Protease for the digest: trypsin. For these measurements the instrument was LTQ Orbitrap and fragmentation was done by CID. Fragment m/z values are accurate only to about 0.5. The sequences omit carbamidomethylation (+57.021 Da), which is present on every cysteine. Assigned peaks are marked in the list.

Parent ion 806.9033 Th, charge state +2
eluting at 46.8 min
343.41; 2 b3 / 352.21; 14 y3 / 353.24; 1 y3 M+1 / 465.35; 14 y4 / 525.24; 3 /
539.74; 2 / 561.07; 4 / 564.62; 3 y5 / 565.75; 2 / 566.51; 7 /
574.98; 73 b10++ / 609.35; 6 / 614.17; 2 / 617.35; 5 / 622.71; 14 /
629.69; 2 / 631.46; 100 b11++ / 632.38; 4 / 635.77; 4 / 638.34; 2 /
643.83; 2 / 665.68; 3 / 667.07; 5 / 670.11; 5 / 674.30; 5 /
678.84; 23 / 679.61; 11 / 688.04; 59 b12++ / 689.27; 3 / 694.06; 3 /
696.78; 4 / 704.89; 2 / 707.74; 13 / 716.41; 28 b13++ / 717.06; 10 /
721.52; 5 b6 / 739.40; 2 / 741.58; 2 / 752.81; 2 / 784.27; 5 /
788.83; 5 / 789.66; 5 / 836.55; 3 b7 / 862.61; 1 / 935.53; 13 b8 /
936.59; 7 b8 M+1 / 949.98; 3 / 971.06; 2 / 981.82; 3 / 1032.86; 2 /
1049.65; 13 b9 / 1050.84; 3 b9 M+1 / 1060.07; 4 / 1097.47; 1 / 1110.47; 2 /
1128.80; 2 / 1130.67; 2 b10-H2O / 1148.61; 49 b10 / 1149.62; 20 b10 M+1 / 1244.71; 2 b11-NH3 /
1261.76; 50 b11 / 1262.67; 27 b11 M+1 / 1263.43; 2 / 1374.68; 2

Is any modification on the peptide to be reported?
Modifications to report: none.

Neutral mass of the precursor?
1611.792 Da. Working: subtract the proton mass 1.00728 from the m/z, then multiply by 2.

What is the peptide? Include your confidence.
RGEYNTDVNVIIGY (0.99)